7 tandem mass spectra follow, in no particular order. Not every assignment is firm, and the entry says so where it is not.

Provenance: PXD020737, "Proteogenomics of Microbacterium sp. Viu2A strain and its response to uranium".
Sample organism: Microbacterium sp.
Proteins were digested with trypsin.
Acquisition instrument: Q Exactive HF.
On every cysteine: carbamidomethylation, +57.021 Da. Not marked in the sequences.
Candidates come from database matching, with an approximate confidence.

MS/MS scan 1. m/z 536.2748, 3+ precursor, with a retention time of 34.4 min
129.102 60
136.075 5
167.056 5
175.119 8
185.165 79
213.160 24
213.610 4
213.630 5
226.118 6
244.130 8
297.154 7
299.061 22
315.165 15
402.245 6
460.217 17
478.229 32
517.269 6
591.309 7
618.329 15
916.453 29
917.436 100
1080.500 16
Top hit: VLADKYPSDTN[Deamidated]VQR - 95%
Molecular formula: C69H111N19O25
Monoisotopic mass: 1605.7999 Da
Precursor mass error: +1.7 ppm
What each peak is: 136.075 = imm(Y), 175.119 = y1, 185.165 = a2, 213.160 = b2, 244.130 = int. DK, 315.165 = int. ADK, 402.245 = y3, 478.229 = int. ADKY, 517.269 = y4, 618.329 = y5, 917.436 = y8, 1080.500 = y9

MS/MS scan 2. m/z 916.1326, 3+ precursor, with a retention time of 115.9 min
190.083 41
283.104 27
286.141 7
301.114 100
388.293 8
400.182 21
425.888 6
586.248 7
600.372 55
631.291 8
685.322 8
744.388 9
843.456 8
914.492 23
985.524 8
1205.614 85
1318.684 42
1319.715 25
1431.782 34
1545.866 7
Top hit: N[Deamidated]GQVDAVTTDEAILIGYAAQDPDKLK - 85%
Molecular formula: C119H192N30O44
Monoisotopic mass: 2745.3709 Da
Precursor mass error: +1.9 ppm
What each peak is: 283.104 = b3-H2O, 286.141 = int. VDA, 301.114 = b3, 388.293 = y3, 400.182 = b4, 586.248 = b6, 600.372 = y5, 685.322 = b7, 843.456 = y7, 914.492 = y8, 985.524 = y9, 1205.614 = y11, 1431.782 = y13

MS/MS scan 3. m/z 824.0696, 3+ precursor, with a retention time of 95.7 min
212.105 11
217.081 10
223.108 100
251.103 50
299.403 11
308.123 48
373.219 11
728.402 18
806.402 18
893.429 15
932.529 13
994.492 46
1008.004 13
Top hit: SYGFSEVEDGETVADVLAARPTR as its M+1 isotope - 60%
What each peak is: 217.081 = int. SE, 223.108 = a2, 251.103 = b2, 308.123 = b3, 373.219 = y3, 728.402 = y14++, 1008.004 = y19++

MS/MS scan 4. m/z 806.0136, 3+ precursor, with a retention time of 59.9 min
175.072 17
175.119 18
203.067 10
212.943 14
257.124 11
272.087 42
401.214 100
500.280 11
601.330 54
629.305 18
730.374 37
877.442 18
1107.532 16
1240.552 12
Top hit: DSSYTVEHAMGETEFETVPER as its M+2 isotope - 90%
Molecular formula: C102H152N26O40S
Monoisotopic mass: 2413.0380 Da
What each peak is: 175.072 = a2, 175.119 = y1, 203.067 = b2, 272.087 = b3-H2O, 401.214 = y3, 500.280 = y4, 601.330 = y5, 730.374 = y6, 877.442 = y7, 1107.532 = y9

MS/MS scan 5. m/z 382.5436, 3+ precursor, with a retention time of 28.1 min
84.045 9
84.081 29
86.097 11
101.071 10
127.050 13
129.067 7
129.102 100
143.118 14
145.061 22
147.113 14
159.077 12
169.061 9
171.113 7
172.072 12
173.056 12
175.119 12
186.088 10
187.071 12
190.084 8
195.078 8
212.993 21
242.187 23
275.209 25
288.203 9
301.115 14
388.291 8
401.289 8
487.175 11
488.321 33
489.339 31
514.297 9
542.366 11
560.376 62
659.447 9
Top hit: N[Deamidated]GQDAVATLKK - 95%
Molecular formula: C48H84N14O18
Monoisotopic mass: 1144.6088 Da
Precursor mass error: +0.1 ppm
What each peak is: 84.045 = imm(Q-NH3), 84.081 = imm(K-NH3), 86.097 = imm(L/I), 101.071 = imm(Q), 129.102 = y1-H2O, 145.061 = a2, 147.113 = y1, 173.056 = b2, 275.209 = y2, 301.115 = b3, 388.291 = y3, 487.175 = b5, 489.339 = y4, 542.366 = y5-H2O, 560.376 = y5, 659.447 = y6

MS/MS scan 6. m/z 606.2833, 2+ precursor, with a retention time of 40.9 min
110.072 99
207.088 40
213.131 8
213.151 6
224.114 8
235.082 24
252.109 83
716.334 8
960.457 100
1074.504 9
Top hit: HNPFYTNYR - 90%
Molecular formula: C56H74N16O15
Monoisotopic mass: 1210.5520 Da
Precursor mass error: +0.1 ppm
What each peak is: 110.072 = imm(H), 224.114 = a2, 235.082 = b2-NH3, 252.109 = b2, 716.334 = y5, 960.457 = y7, 1074.504 = y8

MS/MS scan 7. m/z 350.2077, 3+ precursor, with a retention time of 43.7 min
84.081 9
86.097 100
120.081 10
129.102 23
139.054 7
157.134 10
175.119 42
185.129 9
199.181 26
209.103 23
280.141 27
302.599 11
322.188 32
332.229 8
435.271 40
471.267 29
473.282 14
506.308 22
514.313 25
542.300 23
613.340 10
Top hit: LRSNAALFR as its M+1 isotope - 99%
Molecular formula: C46H78N16O12
Monoisotopic mass: 1046.5985 Da
What each peak is: 86.097 = imm(L/I), 120.081 = imm(F), 157.134 = int. AL-CO, 175.119 = y1, 185.129 = int. AL, 322.188 = y2, 435.271 = y3, 471.267 = b4, 506.308 = y4, 514.313 = a5, 542.300 = b5, 613.340 = b6